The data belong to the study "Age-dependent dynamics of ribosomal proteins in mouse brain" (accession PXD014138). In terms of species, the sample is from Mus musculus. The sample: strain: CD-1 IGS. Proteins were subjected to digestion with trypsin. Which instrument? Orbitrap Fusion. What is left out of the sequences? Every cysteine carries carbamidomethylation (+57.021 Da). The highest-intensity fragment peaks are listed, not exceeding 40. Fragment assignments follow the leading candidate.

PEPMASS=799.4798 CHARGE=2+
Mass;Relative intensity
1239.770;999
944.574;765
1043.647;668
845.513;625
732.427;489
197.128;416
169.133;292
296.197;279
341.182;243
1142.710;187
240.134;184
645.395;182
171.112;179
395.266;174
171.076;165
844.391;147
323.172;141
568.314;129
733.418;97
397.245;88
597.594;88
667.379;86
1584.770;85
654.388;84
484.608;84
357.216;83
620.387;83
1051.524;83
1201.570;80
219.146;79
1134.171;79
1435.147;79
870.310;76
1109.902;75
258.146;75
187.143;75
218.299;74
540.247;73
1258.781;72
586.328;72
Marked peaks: y(6)+ (645.395), y(7)+ +S (732.427), y(8)+ +L (845.513), y(9)+ +V (944.574), y(10)+ +V (1043.647), y(11)+ +V (1142.710), y(12)+ +P (1239.770), y(12)++ (620.387), b(2)+ +IG (171.112), b(3)+ +S (258.146), b(7)+ (654.388), b(3)-H2O+ (240.134), b(4)-H2O+ (341.182), int. PV-CO (169.133), int. PV (197.128), int. PVV (296.197), int. VLSG (357.216), int. PVVV (395.266), int. TPVV (397.245)
Best match: IGSTPVVVLSGLNTIK (prob. 99%)
Modified residues: none
Formula: C72H128N18O22
Cleavages seen: 9 of 15
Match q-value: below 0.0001
Neutral mass: 1596.945 Da